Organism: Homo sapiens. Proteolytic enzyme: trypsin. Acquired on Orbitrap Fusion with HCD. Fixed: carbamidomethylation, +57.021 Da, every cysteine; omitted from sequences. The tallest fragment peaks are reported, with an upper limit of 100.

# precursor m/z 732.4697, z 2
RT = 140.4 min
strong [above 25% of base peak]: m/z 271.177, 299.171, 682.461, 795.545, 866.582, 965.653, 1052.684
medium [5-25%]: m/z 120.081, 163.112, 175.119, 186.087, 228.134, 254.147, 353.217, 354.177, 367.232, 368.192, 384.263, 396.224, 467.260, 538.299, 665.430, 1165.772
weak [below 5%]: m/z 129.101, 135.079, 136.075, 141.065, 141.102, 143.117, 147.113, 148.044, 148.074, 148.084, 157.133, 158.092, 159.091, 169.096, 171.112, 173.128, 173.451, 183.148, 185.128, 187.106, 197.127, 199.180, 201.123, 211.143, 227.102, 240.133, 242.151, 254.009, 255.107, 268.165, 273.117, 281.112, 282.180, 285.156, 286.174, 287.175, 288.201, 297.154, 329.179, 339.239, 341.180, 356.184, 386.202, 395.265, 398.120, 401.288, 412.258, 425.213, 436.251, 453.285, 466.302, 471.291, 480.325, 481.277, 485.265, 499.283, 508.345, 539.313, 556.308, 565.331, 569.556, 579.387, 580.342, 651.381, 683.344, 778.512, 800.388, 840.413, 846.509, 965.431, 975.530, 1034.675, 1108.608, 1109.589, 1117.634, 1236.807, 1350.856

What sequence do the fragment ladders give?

Precursor neutral mass is 1462.925 Da (m/z 732.4697, charge state 2+).

y series, read from the C-terminus, beginning at water plus a proton (19.018):
y1 175.119: +156.101 = R
y2 288.201: +113.082 = L/I
y3 401.288: +113.087 = L/I
y? 682.461: +281.173 = a gap, left open
y? 795.545: +113.084 = L/I
y? 866.582: +71.037 = A
y? 965.653: +99.071 = V
y? 1052.684: +87.031 = S
y? 1165.772: +113.088 = L/I
y? 1236.807: +71.035 = A
y? 1350.856: +114.049 = a mass that would fit N, or G + G
Step from the last y ion to MH+: 113.08 = L/I

b fragments, read from the N-terminus, starting with one proton (1.007):
b2 171.112: +170.105 = maybe A + V, or G + L/I; order not shown
b3 228.134: +57.022 = G
b4 299.171: +71.037 = A
b5 412.258: +113.087 = L/I
b6 499.283: +87.025 = S

b 171.112 plus y 1350.856 differs from the neutral mass plus two protons by 57.03 = G

These steps get as far as LGGALSVAL<281.173>LLR, leaving the gaps open. I and L are not distinguished.

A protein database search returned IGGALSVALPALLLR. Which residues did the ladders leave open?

Gap 281.173 -> PAL (281.174)
Its calculated mass is 1462.924 Da, and the precursor gives 1462.925.

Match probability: 99%
Fragment ions: 175.12 is y1; 288.20 is y2; 401.29 is y3; 682.46 is y6; 795.55 is y7; 866.58 is y8; 965.65 is y9; 1052.68 is y10; 1165.77 is y11; 1236.81 is y12; 1350.86 is y14; 171.11 is b2; 228.13 is b3; 299.17 is b4; 412.26 is b5; 499.28 is b6; 158.09 is y1-NH3; 271.18 is y2-NH3; 384.26 is y3-NH3; 665.43 is y6-NH3; 778.51 is y7-NH3; 1034.68 is y10-H2O; 481.28 is b6-H2O; 580.34 is b7-H2O; 651.38 is b8-H2O; 143.12 is a2; 471.29 is a6; 141.10 is int(PA-CO); 157.13 is int(AL-CO); 169.10 is int(PA); 173.13 is int(LS-CO); 183.15 is int(LP-CO); 185.13 is int(AL); 186.09 is int(GGA); 187.11 is int(SV); 201.12 is int(LS); 211.14 is int(LP); 242.15 is int(GAL); 282.18 is int(ALP); 329.18 is int(GALS); 353.22 is int(ALPA); 395.27 is int(LPAL)